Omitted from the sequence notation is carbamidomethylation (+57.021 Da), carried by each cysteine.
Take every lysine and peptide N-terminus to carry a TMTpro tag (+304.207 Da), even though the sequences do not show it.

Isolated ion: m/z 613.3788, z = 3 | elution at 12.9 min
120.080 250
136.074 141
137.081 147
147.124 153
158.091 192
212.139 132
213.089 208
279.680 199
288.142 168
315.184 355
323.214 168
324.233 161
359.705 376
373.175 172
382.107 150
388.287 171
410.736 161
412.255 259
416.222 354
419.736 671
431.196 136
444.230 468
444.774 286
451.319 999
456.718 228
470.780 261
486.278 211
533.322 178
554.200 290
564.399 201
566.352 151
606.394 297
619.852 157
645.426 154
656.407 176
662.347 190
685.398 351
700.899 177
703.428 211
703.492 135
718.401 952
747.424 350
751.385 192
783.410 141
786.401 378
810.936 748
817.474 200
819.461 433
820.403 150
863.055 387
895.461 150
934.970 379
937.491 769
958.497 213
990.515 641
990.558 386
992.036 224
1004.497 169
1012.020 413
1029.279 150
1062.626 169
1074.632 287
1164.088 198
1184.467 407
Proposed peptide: GELNVLGSLSLK - probable, 90%
Modifications: only the fixed ones; Elemental formula: C70[13C]14H146N16[15N]4O24; Theoretical neutral mass: 1837.1170 Da; Intensity explained: 14%; Cleavages seen: 5 of 11; Measured neutral mass: 1837.115 Da; Order not fixed by the main ion series: G1-N4, L6-S8, L9-S10
Explained peaks: 451.319 is y(1) | 564.399 is y(2) | 718.401 is b(4) | 817.474 is b(5) | 1074.632 is b(8)

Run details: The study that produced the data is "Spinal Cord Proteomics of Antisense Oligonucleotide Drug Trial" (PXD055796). Organism of origin: Homo sapiens. Sample details: run type: fraction series; material: spinal cord tissue; extract: high-pH reversed-phase peptide fraction; fraction: 25. The protease used was trypsin. Instrument used: Orbitrap Astral. Fragmentation used: HCD.